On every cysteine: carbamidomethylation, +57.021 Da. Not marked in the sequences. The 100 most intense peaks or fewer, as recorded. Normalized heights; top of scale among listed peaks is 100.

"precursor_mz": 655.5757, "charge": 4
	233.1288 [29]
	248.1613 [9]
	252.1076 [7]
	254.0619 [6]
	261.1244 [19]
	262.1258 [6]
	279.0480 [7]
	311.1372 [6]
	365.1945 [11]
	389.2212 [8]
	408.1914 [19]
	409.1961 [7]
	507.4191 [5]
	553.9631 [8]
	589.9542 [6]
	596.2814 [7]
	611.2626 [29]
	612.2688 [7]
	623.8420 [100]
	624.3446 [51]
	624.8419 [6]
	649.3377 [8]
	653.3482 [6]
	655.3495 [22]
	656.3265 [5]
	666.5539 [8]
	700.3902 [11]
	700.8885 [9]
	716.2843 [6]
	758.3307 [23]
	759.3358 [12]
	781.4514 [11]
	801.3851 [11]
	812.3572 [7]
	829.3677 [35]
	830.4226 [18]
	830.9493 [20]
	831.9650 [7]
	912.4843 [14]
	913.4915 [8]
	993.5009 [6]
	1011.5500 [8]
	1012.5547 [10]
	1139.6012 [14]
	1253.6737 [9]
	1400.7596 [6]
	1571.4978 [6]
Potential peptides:
1) HNIMDFAMPYFIQVMKEYLTK - 0.99
Calculated monoisotopic mass: 2618.2735 Da; Intensity explained: 43%; Backbone bonds with an ion: 13 of 20; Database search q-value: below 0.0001; Source protein: Clathrin heavy chain 1 (CLTC, Q00610); Residues: 1589-1609; Species: Homo sapiens; Precursor neutral mass: 2618.274 Da; Order not shown by the fragments: H1-N2, M4-D5, P9-Y10, F11-I12, E17-L19, T20-K21
Annotation:
248.1613 → y2 +TK
653.3482 → y5 +EYL
781.4514 → y6 +K
912.4843 → y7 +M
1011.5500 → y8 +V
1139.6012 → y9 +Q
700.3902 → y11++ +FI
553.9631 → y13+++ +PY
252.1076 → b2 +HN
365.1945 → b3 +I
611.2626 → b5 +MD
758.3307 → b6 +F
829.3677 → b7 +A
812.3572 → b7-NH3
389.2212 → FIQ internal
408.1914 → PYF internal
649.3377 → PYFIQ internal
409.1961 → PYF internal M+1
612.2688 → b5 M+1
700.8885 → y11++ M+1
759.3358 → b6 M+1
913.4915 → y7 M+1
1012.5547 → y8 M+1

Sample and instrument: Sample organism: Homo sapiens. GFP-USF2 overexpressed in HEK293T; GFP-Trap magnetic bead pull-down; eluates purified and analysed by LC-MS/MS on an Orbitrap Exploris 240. Sample details: strain: HEK293T; material: cells; genotype: overexpression of GFP-USF2; treatment: GFP-Trap pull-down (bait GFP-USF2); extract: GFP-Trap eluate. Digested with trypsin. Recorded with HCD fragmentation (instrument: Orbitrap Exploris 240).